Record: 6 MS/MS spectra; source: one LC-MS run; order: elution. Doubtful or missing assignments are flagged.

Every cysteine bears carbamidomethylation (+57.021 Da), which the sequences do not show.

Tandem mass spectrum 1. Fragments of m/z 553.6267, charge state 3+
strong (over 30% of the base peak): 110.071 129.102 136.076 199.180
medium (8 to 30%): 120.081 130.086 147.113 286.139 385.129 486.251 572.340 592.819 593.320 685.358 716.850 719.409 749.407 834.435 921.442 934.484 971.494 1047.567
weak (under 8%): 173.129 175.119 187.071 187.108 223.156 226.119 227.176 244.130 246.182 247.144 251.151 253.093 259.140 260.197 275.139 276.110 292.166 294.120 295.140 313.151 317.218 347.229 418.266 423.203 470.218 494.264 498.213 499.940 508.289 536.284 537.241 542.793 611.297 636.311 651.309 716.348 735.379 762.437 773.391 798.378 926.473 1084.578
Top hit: LISCHLGN[Deamidated]GSSLTAVK as its M+1 isotope - good
Peak labels: [(110.071, "imm(H)"), (129.102, "y1-H2O+"), (130.086, "y1-NH3+"), (147.113, "y1+"), (199.180, "a2+"), (227.176, "b2+"), (246.182, "y2+"), (286.139, "int(LGN[Deamidated])"), (317.218, "y3+"), (385.129, "int(SCH)"), (418.266, "y4+"), (498.213, "int(ISCH)"), (592.819, "y12++"), (593.320, "y12++ 13C"), (611.297, "b5+"), (716.348, "y14++"), (716.850, "y14++ 13C"), (762.437, "y8+"), (934.484, "y10+"), (1047.567, "y11+")]

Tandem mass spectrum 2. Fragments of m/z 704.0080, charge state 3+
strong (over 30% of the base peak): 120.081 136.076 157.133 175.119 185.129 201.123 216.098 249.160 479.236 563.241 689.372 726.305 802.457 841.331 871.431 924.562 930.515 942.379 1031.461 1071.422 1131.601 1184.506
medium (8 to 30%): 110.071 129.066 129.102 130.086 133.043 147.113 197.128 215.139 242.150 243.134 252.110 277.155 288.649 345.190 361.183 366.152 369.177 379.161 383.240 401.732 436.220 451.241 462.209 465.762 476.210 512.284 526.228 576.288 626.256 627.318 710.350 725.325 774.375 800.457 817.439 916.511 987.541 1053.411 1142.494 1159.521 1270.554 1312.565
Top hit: IAFSQYLQQCPFDEHVK - firm
Peak labels: [(110.071, "imm(H)"), (120.081, "imm(F)"), (129.102, "y1-H2O+"), (130.086, "y1-NH3+"), (133.043, "imm(C(cam))"), (136.076, "imm(Y)"), (147.113, "y1+"), (157.133, "a2+"), (185.129, "b2+"), (379.161, "int(SQY)"), (383.240, "y3+"), (436.220, "y7++"), (512.284, "y4+"), (526.228, "int(FSQY)"), (626.256, "int(PFDEH)"), (710.350, "b6+"), (725.325, "int(PFDEHV)"), (774.375, "y6+"), (871.431, "y7+"), (1031.461, "y8+"), (1142.494, "y9-NH3+"), (1159.521, "y9+"), (1270.554, "y10-NH3+")]

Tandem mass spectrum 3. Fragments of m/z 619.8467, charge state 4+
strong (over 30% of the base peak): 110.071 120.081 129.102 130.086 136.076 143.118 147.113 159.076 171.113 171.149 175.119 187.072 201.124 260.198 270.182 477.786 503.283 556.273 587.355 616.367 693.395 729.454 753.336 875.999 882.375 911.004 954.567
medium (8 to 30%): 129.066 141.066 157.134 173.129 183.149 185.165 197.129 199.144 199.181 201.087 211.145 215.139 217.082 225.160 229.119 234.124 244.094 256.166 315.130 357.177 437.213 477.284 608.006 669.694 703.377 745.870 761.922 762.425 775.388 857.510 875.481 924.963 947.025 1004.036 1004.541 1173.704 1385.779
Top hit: GLVVTN[Deamidated]AAGGIHPDYRPGDLIVIK - fair or GLVVTNAAGGIHPDYRPGDLIVIK as its M+1 isotope - speculative
Deamidation and a 13C precursor both add about 1 Da.
Peak labels under the best match: [(110.071, "imm(H)"), (129.102, "y1-H2O+"), (130.086, "y1-NH3+"), (136.076, "imm(Y)"), (143.118, "a2+"), (147.113, "y1+"), (171.113, "b2+"), (260.198, "y2+"), (270.182, "b3+"), (315.130, "int(N[Deamidated]AAG)"), (587.355, "y10++"), (669.694, "y19+++"), (693.395, "y12++"), (703.377, "y20+++"), (761.922, "y13++"), (762.425, "y13++ 13C"), (875.481, "y16++"), (911.004, "y17++"), (1004.036, "y19++"), (1004.541, "y19++ 13C"), (1173.704, "y10+"), (1385.779, "y12+")]

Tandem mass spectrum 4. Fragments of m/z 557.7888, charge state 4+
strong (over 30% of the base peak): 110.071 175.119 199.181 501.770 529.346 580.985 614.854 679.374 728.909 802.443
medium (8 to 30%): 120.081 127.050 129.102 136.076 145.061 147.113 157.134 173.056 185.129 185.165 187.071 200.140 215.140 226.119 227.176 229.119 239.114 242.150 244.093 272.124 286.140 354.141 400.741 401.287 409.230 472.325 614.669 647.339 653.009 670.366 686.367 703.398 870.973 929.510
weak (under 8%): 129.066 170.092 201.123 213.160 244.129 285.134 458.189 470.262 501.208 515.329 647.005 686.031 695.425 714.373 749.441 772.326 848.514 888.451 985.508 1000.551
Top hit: N[Deamidated]GVDTHFVELLSDREQIVR - good
Peak labels: [(110.071, "imm(H)"), (120.081, "imm(F)"), (145.061, "a2+"), (173.056, "b2+"), (175.119, "y1+"), (185.165, "int(IV-CO)"), (199.181, "int(LL-CO)"), (201.123, "int(LS)"), (213.160, "int(IV)"), (227.176, "int(LL)"), (229.119, "int(VE)"), (239.114, "int(TH)"), (242.150, "int(QI)"), (244.129, "a3+"), (272.124, "b3+"), (285.134, "int(HF)"), (354.141, "int(DTH)"), (400.741, "y6++"), (470.262, "int(EQIV)"), (501.208, "int(DTHF)"), (501.770, "y8++"), (515.329, "y4+"), (580.985, "y14+++"), (614.669, "y15+++"), (614.854, "y10++"), (653.009, "y16+++"), (670.366, "y11-H2O++"), (679.374, "y11++"), (686.031, "y17+++"), (686.367, "y17+++ 13C"), (728.909, "y12++"), (772.326, "b7+"), (802.443, "y13++"), (870.973, "y14++"), (985.508, "y8-NH3+")]

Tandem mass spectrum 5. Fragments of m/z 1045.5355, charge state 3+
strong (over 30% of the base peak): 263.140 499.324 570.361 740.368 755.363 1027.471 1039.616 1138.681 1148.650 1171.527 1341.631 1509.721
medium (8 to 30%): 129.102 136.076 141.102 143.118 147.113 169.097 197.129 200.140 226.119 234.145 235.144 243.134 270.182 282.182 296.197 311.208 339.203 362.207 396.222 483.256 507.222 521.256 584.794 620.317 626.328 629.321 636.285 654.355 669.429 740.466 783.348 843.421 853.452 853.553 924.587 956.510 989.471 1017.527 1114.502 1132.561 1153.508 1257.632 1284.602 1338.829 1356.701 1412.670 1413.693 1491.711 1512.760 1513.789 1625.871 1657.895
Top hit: VIGIDLGTTN[Deamidated]SCVAVLEGGEPVVIPNPEGAR - tentative or VIGIDLGTTNSCVAVLEGGEPVVIPNPEGAR as its M+1 isotope - speculative
Deamidation and a 13C precursor both add about 1 Da.
Peak labels under the best match: [(270.182, "b3+"), (740.368, "y7+"), (853.452, "y8+"), (1148.650, "y11+")]

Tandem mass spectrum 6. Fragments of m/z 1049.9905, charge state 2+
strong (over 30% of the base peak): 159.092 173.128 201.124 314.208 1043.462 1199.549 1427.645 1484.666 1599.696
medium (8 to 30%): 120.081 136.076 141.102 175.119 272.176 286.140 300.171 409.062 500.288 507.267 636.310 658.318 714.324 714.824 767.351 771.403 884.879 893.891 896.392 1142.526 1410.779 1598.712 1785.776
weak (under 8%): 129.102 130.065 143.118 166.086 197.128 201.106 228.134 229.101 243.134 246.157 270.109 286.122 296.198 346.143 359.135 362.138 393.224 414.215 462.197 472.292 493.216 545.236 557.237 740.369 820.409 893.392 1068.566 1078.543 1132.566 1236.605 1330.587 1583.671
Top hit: TVIWN[Deamidated]GPMGVFEMENFAR - good
Peak labels: [(120.081, "imm(F)"), (159.092, "imm(W)"), (173.128, "a2+"), (175.119, "y1+"), (201.106, "int(PM-CO)"), (201.124, "b2+"), (229.101, "int(PM)"), (246.157, "y2+"), (270.109, "int(N[Deamidated]GP)"), (272.176, "int(IW-CO)"), (286.122, "int(GPM)"), (296.198, "b3-H2O+"), (300.171, "int(IW)"), (314.208, "b3+"), (359.135, "int(WN[Deamidated]G)"), (393.224, "y3+"), (462.197, "int(ENFA)"), (472.292, "a4+"), (500.288, "b4+"), (507.267, "y4+"), (636.310, "y5+"), (714.324, "y12++"), (714.824, "y12++ 13C"), (767.351, "y6+"), (884.879, "y15-NH3++"), (893.392, "y15++"), (893.891, "y15++ 13C"), (896.392, "y7+"), (1043.462, "y8+"), (1142.526, "y9+"), (1199.549, "y10+"), (1330.587, "y11+"), (1427.645, "y12+"), (1484.666, "y13+"), (1599.696, "y14+"), (1785.776, "y15+")]

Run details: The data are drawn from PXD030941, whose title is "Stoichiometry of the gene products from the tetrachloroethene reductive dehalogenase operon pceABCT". This one is from Dehalobacter restrictus. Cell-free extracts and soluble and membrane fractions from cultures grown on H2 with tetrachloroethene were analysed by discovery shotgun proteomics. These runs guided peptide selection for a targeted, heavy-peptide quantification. The proteins underwent trypsin digestion. The fragmentation method was HCD, and the measurements were made on Orbitrap Exploris 480.